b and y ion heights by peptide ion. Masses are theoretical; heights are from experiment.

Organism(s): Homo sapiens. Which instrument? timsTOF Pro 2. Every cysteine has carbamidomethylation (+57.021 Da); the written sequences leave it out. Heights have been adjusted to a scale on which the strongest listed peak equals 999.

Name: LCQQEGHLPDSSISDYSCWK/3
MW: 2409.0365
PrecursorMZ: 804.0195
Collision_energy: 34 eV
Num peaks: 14
402.181 781 b3
483.727 957 b8++
676.799 733 b12++
743.318 999 y5
779.348 593 y13++
834.370 587 b15++
853.362 739 b7
858.345 920 y6
945.377 932 y7
966.446 581 b8
1004.939 720 y17++
1068.968 696 y18++
1145.493 581 y9
1178.526 599 b10

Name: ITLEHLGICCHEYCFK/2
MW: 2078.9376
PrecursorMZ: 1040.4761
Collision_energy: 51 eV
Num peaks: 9
454.212 595 y3
457.266 999 b4
594.325 539 b5
617.275 678 y4
707.409 440 b6
746.318 600 y5
764.430 388 b7
1203.438 233 y8
1373.544 414 y10

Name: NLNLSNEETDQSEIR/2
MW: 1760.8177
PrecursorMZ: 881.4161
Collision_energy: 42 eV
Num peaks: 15
228.134 999 b2
342.177 339 b3
417.246 132 y3
455.261 219 b4
542.293 392 b5
632.336 528 y5
656.336 227 b6
747.363 231 y6
785.379 409 b7
848.411 920 y7
977.453 231 y8
1106.496 607 y9
1220.539 376 y10
1307.571 318 y11
1420.655 239 y12

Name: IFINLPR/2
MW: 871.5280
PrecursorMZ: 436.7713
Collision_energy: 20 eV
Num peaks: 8
261.160 395 b2
272.172 232 y2
374.244 337 b3
385.256 147 y3
499.299 430 y4
601.371 302 b5
612.383 999 y5
759.451 889 y6

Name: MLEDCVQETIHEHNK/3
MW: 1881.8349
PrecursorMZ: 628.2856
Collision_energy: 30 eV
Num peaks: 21
245.132 316 b2
261.156 280 y2
398.215 522 y3
504.249 285 y8++
527.257 367 y4
568.278 441 y9++
617.812 469 y10++
649.232 217 b5
664.316 872 y5
697.828 851 y11++
755.341 219 y12++
777.400 316 y6
811.851 260 b13++
819.862 999 y13++
876.359 173 b7
876.404 420 y14++
878.448 235 y7
1005.402 59 b8
1007.490 255 y8
1135.549 155 y9
1234.617 252 y10